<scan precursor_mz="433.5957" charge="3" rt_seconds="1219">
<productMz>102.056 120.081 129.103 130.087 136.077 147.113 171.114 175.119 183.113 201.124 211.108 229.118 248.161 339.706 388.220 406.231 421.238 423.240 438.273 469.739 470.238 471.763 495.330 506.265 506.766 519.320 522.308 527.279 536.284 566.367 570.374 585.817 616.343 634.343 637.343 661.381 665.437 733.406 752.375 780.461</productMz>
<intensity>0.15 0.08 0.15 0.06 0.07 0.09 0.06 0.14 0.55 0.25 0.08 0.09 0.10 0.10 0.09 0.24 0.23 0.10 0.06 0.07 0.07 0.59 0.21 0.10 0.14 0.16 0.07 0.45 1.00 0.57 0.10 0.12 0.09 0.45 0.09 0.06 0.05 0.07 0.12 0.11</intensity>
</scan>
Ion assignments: y1 +K = 147.113, y2 +T = 248.161, y4 +GT = 406.231, y5 +L = 519.320, y6 +D = 634.343, y7 +V = 733.406, b5 = 495.330, b6 +A = 566.367, b7 +V = 665.437, b8 +D = 780.461, y1-H2O = 129.103, y1-NH3 = 130.087, y4-H2O = 388.220, b4-NH3++ = 183.113, b9-H2O++ = 438.273
Shortlist:
1. KPVGLAVDLGTTK (prob. 99%)
Elemental formula: C58H103N15O18
Precursor error: +3.6 ppm
Intensity explained: 40%
Bond coverage: 7 of 12
Protein: Uncharacterized 2Fe-2 and 4Fe-4S clusters-containing protein, contains DUF4445 domain (SAMN02745219_03404, A0A1M6MDG4)
Residues: 194-206
Neutral mass: 1297.765 Da

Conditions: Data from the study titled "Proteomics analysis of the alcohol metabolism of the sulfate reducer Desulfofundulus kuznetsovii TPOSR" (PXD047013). Organism(s): Desulfofundulus sp. TPOSR. Sample details: strain: TPOSR (DSM 110707); genome: GCF_011393055.1; material: cells; treatment: lactate (20 mM) as electron donor; time: mid-exponential phase. Peptides were generated by digestion with trypsin. Instrument = Orbitrap Exploris 480; fragmentation = HCD.